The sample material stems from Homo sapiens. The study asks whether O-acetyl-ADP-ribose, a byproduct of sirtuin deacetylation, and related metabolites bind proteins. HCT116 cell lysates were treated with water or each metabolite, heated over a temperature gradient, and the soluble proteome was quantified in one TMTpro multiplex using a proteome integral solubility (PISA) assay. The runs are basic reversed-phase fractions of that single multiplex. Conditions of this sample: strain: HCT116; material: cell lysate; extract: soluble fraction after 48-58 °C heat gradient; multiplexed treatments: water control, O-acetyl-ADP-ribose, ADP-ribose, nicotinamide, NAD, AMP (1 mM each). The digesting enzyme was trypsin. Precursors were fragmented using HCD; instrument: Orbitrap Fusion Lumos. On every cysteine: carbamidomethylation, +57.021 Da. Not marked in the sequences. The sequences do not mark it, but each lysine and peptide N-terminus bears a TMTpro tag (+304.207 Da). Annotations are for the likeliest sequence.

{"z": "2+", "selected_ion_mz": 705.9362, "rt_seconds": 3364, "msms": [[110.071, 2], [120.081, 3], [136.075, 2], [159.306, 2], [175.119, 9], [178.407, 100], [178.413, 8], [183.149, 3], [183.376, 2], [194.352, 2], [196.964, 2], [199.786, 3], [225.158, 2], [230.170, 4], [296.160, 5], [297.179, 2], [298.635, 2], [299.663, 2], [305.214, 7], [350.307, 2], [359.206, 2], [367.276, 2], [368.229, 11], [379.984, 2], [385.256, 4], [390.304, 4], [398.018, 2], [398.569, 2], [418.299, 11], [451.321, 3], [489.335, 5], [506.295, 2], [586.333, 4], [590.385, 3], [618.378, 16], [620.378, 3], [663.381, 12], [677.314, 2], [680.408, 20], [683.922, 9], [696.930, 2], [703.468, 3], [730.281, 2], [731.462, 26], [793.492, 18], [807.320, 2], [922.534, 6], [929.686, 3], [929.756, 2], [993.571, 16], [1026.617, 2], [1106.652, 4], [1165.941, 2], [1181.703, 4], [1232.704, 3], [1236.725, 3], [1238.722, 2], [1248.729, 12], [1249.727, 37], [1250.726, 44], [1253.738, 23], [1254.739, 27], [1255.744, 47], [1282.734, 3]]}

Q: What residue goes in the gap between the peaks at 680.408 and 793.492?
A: Subtraction gives 113.084, which matches the residue mass of leucine or isoleucine (L/I) (113.084).

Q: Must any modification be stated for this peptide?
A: No, none to report.

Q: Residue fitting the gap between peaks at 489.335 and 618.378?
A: The gap equals 129.043 and corresponds to glutamate (E), which has a residue mass of 129.043.

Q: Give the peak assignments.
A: y1 175.12, y3 385.26, y6 680.41, y7 793.49, y8 922.53, y9 993.57, b1 418.30, b2 489.34, b3 618.38, b4 731.46, b7 1026.62, y3-NH3 368.23, y6-NH3 663.38, a1 390.30, a3 590.39, a4 703.47, p-H2O²⁺ 696.93, int PPT 296.16, int PPTPL 506.30, cleaved tag 305.21

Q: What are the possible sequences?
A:
1. LAELPPTPLR (99%)

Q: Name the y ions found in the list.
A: y1, y3, y6, y7, y8 and y9.

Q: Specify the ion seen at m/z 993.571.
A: At m/z 993.571: y9, corresponding to the last 9 residues (AELPPTPLR), charge 1+.